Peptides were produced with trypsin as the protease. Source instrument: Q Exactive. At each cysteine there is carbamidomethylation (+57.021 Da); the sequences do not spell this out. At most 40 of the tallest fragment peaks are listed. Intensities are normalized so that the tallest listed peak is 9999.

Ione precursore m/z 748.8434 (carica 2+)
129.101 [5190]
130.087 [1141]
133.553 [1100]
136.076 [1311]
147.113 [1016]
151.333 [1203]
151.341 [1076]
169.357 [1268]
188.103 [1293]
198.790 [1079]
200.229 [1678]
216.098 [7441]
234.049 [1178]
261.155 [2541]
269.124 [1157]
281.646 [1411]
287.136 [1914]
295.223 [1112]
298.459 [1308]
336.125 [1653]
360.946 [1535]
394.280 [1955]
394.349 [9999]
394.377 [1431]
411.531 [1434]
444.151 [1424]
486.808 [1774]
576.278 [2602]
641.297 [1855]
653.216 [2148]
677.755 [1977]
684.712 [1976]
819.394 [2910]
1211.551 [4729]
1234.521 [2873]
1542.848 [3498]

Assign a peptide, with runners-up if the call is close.
  NTAYNNKDEWNK, confident

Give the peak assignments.
  147.113 y1
  261.155 y2
  576.278 y4
  819.394 y6
  641.297 y10++
  216.098 b2
  287.136 b3
  129.101 y1-H2O
  130.087 y1-NH3
  269.124 b3-H2O
  188.103 a2
  136.076 imm Y

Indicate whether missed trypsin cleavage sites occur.
1; cleavage was missed after K7.

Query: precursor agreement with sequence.
m/z (calc) = 748.8419; error = +2.1 ppm.

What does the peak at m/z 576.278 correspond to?
m/z 576.278 is due to y4, that is, the last 4 residues (EWNK), charge 1+.

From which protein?
Helicase XPB/Ssl2 N-terminal domain-containing protein (FUT82_11575, A0AAE6IUR6, Treponema phagedenis), residues 530 to 541; it is shared, with other genes numbering 1.